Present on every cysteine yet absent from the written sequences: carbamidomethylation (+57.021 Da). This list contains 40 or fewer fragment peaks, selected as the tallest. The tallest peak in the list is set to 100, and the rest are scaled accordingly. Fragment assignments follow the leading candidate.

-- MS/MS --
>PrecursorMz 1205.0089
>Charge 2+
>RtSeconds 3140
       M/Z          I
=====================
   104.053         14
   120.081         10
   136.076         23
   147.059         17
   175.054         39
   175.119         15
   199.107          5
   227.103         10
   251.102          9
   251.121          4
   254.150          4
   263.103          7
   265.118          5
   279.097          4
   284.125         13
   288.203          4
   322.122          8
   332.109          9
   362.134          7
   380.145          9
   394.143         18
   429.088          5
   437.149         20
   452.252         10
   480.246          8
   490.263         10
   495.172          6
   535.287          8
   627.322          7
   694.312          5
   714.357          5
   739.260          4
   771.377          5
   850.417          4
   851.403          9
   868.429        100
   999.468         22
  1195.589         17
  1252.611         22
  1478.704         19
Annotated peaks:
y1 +R: 175.119
y4 +SVE: 490.263
y5 +H: 627.322
y6 +S: 714.357
y7 +G: 771.377
y8 +P: 868.429
y9 +M: 999.468
y11 +PV: 1195.589
y12 +G: 1252.611
y14 +PE: 1478.704
b1 +(+43.01)-M: 175.054
b2 +F: 322.122
b3 +D: 437.149
y8-H2O: 850.417
y8-NH3: 851.403
a1: 147.059
int(PE-CO): 199.107
int(PE): 227.103
int(DY-CO): 251.102
int(GPV): 254.150
int(FD): 263.103
int(YT): 265.118
int(DY): 279.097
int(PEG): 284.125
int(TDD): 332.109
int(DYT-H2O): 362.134
int(DYT): 380.145
int(PEGPV): 480.246
int(DYTD): 495.172
imm M: 104.053
imm F: 120.081
imm Y: 136.076
Top hit: (+43.01)-MFDYTDDPEGPVMPGSHSVER
Confidence in the match: 0.99
Other possibilities: none close
PTMs: carbamylation on the N-terminus; Elemental formula: C102H149N27O37S2; Share of listed intensity explained: 89%; Protein match: Nuclear cap-binding protein subunit 1 (NCBP1, Q09161); Residues: 291-311; Species: Homo sapiens; Neutral mass: 2408.003 Da; Order not shown by the fragments: Y4-D7, P8-E9, P11-V12, S18-E20

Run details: The sample was taken from Homo sapiens. Experimental condition: clinical group: histologically normal; time: adult; material: CD4+ T cells; extract: basic reversed-phase peptide fractionation; method: basic reversed-phase fractionation, LTQ Orbitrap Velos; fraction: 15. For digestion, trypsin was used. The fragments were produced by HCD.